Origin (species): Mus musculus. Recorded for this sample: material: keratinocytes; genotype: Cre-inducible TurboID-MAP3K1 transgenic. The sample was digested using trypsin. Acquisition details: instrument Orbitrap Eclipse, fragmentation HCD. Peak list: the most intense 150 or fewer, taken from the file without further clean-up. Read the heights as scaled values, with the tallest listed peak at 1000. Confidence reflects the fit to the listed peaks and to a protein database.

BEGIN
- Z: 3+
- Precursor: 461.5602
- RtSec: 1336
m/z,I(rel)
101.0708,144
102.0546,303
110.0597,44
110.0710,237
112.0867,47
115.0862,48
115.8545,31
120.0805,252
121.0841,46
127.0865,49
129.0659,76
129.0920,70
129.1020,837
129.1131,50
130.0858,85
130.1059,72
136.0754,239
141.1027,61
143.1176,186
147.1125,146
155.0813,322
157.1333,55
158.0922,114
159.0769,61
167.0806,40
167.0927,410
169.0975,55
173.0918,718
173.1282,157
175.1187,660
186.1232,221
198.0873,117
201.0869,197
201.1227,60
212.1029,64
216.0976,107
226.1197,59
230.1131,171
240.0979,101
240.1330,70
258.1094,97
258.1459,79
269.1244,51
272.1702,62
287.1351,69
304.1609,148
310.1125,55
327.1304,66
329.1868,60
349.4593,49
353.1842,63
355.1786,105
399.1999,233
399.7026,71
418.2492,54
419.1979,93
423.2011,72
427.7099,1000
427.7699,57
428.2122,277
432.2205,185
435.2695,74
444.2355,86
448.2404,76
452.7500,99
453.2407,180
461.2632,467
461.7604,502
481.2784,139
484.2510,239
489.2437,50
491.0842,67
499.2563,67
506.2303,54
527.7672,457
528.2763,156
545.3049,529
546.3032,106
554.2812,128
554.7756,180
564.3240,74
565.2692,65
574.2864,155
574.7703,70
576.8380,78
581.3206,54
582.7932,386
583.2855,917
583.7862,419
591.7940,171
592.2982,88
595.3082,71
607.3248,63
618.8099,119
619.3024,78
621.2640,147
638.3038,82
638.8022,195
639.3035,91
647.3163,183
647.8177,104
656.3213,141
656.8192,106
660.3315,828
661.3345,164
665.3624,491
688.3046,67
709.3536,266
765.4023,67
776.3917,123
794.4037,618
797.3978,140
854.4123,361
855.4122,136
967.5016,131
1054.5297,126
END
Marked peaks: y1 175.12, y2 304.16, y3 432.22, y4 545.30, y5 660.33, y6 854.41, y6++ 427.71, y7 967.50, y7++ 484.25, y8 1054.53, y8++ 527.77, y9++ 591.79, y10++ 656.32, b2 201.09, y1-NH3 158.09, y2-NH3 287.14, y4-NH3 528.28, y6-NH3++ 419.20, y9-H2O++ 582.79, y9-NH3++ 583.29, y10-H2O++ 647.32, a2 173.09, internal SL-CO 173.13, internal QS-H2O 198.09, internal SL 201.12, internal QS 216.10, internal EQ-CO 230.11, internal EQ-H2O 240.10, internal EQ 258.11, internal H(+57.02)D 310.11, internal LH(+57.02)D 423.20, imm Q 101.07, imm E 102.05, imm H 110.07, imm R-NH3 112.09, imm R 129.11, y6++ isotope 428.21, y4 isotope 546.30, y9-NH3++ isotope 583.79, y9++ isotope 592.30, y10-H2O++ isotope 647.82, y10++ isotope 656.82, y5 isotope 661.33, y6 isotope 855.41
Matches: {"AEQSLH(+57.02)DLQER": 0.75, "something else": 0.25}
Measured neutral mass: 1381.659 Da